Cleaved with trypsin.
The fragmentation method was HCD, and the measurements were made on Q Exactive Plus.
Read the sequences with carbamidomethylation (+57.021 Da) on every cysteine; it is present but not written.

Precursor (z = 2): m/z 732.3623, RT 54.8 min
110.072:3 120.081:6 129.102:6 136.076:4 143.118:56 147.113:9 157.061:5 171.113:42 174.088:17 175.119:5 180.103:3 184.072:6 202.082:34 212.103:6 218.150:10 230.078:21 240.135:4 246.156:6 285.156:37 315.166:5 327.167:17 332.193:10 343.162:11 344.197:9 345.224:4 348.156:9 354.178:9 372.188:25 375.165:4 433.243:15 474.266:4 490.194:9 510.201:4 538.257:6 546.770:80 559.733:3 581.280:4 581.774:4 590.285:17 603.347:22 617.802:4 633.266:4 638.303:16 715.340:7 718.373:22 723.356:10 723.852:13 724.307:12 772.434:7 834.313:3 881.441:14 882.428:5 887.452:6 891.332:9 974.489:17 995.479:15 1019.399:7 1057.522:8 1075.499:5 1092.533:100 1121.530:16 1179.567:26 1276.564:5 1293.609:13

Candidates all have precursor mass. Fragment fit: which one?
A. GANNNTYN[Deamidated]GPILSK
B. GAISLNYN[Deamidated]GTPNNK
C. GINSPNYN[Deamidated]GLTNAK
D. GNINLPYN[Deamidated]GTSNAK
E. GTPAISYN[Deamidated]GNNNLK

Answer: C
Matched ions (b and y): 1 for A, 1 for B, 16 for C, 6 for D and 2 for E.

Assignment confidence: 0.99
Labelled peaks: 129.102: y1-H2O | 136.076: Y immonium | 143.118: a2 | 147.113: y1 | 171.113: b2 | 174.088: int NS-CO | 184.072: int NS-H2O | 202.082: int NS | 212.103: int PN | 218.150: y2 | 285.156: b3 | 315.166: y3-NH3 | 332.193: y3 | 354.178: b4-H2O | 372.188: b4 | 375.165: int PNY | 433.243: y4 | 490.194: int PNYN[Deamidated] | 538.257: y10-NH3++ | 546.770: y10++ | 581.280: y11-H2O++ | 581.774: y11-NH3++ | 590.285: y11++ | 603.347: y6 | 638.303: y12-H2O++ | 718.373: y7 | 723.356: p-H2O++ | 723.852: p-NH3++ | 881.441: y8 | 995.479: y9 | 1075.499: y10-NH3 | 1092.533: y10 | 1179.567: y11 | 1293.609: y12